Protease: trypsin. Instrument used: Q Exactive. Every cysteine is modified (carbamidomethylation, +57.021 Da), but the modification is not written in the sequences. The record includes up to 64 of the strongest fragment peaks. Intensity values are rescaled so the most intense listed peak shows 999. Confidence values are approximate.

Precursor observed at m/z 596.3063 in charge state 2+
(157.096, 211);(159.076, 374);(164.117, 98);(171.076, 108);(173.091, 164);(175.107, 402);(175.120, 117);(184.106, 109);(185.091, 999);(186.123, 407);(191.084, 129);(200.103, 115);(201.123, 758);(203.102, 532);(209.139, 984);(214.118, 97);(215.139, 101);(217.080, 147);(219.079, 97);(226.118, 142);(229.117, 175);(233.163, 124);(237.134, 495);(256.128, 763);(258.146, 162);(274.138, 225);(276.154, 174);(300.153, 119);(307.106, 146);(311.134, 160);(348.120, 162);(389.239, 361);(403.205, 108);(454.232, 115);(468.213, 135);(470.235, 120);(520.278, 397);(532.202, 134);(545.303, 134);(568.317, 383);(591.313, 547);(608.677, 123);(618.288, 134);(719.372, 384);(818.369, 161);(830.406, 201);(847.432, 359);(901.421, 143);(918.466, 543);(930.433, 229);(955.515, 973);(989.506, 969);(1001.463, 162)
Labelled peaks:
* 276.154 = y2 +EK
* 389.239 = y3 +L
* 520.278 = y4 +M
* 591.313 = y5 +A
* 719.372 = y6 +Q
* 847.432 = y7 +Q
* 918.466 = y8 +A
* 989.506 = y9 +A
* 203.102 = b2 +TT
* 274.138 = b3 +A
* 258.146 = y2-H2O
* 830.406 = y7-NH3
* 185.091 = b2-H2O
* 256.128 = b3-H2O
* 175.107 = a2
* 173.091 = internal TA
* 200.103 = internal AQ
Sequences that fit: {"TTAAQQAMLEK": "99%"}
Mods: none
Monoisotopic mass: 1190.5965 Da
Mass error: +1.3 ppm
Share of listed intensity explained: 47%
Backbone bonds with an ion: 8 of 10
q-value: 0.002
Order not shown by the fragments: E10-K11